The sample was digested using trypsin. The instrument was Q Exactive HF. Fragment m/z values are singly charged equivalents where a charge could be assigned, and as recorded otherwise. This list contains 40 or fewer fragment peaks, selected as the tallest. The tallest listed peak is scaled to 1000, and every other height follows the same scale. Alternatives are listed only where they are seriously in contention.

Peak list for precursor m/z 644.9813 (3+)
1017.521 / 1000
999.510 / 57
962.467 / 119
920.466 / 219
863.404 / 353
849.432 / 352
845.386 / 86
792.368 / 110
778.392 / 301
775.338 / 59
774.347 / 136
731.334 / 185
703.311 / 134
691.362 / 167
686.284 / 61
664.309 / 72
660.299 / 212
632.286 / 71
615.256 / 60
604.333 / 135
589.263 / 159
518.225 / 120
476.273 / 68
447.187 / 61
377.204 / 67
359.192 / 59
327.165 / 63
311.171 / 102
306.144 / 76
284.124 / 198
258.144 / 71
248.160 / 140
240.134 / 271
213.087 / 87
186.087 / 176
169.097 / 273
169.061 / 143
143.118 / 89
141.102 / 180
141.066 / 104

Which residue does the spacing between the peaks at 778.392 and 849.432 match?
Between the peaks lies a gap of 71.040, matching alanine (A), for which the residue mass is 71.037.

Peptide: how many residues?
21 amino acid residues.

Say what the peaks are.
248.160	y_2 +TK
377.204	y_3 +E
476.273	y_4 +V
604.333	y_6 +GA
691.362	y_7 +S
778.392	y_8 +S
849.432	y_9 +A
920.466	y_10 +A
1017.521	y_11 +P
186.087	b_2 +AN
703.311	b_7
774.347	b_8 +A
845.386	b_9 +A
359.192	y_3-H2O
999.510	y_11-H2O
169.061	b_2-NH3
686.284	b_7-NH3
141.102	int. AP-CO
169.097	int. AP
213.087	int. PD
240.134	int. AAP
284.124	int. PDA
306.144	int. AYA
311.171	int. AAAP
327.165	int. PAAS
447.187	int. PDAY
518.225	int. PDAYA
589.263	int. PDAYAA

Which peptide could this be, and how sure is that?
ANPDAYAAAAPAASSGAVETK
Match confidence: firm

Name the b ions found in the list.
b2, b7, b8 and b9.

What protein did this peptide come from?
60S acidic ribosomal protein P0 (BJF96_g2166, A0A2J8DVM1), residues 268 to 288.